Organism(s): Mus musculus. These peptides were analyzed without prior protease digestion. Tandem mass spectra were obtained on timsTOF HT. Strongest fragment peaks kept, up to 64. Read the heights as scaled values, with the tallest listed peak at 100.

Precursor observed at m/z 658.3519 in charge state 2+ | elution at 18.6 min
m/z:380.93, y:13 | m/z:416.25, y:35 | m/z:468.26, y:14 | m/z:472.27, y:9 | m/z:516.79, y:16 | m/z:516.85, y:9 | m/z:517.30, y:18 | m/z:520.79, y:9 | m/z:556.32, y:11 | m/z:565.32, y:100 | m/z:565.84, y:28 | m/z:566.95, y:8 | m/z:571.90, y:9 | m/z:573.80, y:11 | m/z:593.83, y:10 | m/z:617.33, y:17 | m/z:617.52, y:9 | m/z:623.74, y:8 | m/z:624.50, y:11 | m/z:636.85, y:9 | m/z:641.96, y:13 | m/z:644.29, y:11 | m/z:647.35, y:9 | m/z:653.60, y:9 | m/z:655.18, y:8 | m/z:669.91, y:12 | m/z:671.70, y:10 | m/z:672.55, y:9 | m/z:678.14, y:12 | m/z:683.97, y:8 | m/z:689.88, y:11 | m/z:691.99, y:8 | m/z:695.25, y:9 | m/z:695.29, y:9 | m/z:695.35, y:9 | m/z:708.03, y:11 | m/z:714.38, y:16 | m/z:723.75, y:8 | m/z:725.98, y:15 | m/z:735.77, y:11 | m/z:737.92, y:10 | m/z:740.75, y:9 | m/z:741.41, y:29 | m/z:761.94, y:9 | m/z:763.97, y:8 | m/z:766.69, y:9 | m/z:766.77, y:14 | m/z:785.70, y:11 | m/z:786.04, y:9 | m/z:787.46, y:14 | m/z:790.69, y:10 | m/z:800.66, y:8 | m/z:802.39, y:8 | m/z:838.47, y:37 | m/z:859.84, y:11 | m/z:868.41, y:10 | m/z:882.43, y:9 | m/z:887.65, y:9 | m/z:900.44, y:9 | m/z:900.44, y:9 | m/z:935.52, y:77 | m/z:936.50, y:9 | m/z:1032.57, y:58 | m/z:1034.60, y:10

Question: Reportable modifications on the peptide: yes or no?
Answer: No, none to report.

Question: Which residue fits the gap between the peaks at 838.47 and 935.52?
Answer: It works out to 97.05, which fits proline (P) (residue mass 97.05).

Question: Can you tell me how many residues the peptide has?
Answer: 13 amino acid residues.

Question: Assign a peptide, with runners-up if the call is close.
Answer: EGPPPPPEVPKTA
ID confidence: firm
Next best: -

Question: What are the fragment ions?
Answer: 565.32 [y11++]; 935.52 [y9]; 1032.57 [y10]; 838.47 [y8]; 416.25 [y4]; 741.41 [y7]; 617.33 [int(PPPPEV)]; 516.79 [y10++]; 468.26 [y9++]; 593.83 [y12++]; 882.43 [b9-H2O]; 900.44 [b9]

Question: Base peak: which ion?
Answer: The m/z 565.32 peak is y11++, meaning the last 11 residues (PPPPPEVPKTA), charge 2+.

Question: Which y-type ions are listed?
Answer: y4, y7, y8, y9, y10, y11 and y12.

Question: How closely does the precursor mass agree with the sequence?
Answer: Referenced to the computed m/z of 658.3483, the error is +5.5 ppm.